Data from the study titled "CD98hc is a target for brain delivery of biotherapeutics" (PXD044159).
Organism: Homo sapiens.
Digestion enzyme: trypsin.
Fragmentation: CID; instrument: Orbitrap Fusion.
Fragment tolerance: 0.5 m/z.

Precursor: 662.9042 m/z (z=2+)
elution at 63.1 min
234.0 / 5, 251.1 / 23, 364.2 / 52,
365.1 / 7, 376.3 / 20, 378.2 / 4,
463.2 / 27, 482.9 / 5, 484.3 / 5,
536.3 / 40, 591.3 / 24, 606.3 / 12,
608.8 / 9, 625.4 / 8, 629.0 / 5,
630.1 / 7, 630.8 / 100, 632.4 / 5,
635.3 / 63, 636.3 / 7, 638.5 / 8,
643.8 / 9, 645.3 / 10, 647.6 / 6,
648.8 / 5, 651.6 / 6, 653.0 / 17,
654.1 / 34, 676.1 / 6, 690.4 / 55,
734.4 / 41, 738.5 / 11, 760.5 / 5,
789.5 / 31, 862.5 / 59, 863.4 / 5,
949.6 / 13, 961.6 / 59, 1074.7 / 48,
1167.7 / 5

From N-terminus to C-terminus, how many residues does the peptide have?
It has 9 residues.

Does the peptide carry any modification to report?
Yes. Reportable: carbamidomethylation on C8 and a TMT 6/10/11-plex tag on K9.

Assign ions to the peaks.
  376.3 y1 +K(tmt)
  536.3 y2 +C(cam)
  635.3 y3 +V
  734.4 y4 +V
  862.5 y5 +Q
  961.6 y6 +V
  1074.7 y7 +I
  606.3 y8++ +H
  251.1 b2 +LH
  364.2 b3 +I
  463.2 b4 +V
  591.3 b5 +Q
  690.4 b6 +V
  789.5 b7 +V
  949.6 b8 +C(cam)
  654.1 precursor-H2O++
  365.1 b3 iso1
  636.3 y3 iso1
  863.4 y5 iso1

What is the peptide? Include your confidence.
1) LHIVQVVC(cam)K(tmt), probability 99%

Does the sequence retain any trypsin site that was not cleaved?
Zero missed sites.

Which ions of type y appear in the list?
y1, y2, y3, y4, y5, y6, y7 and y8.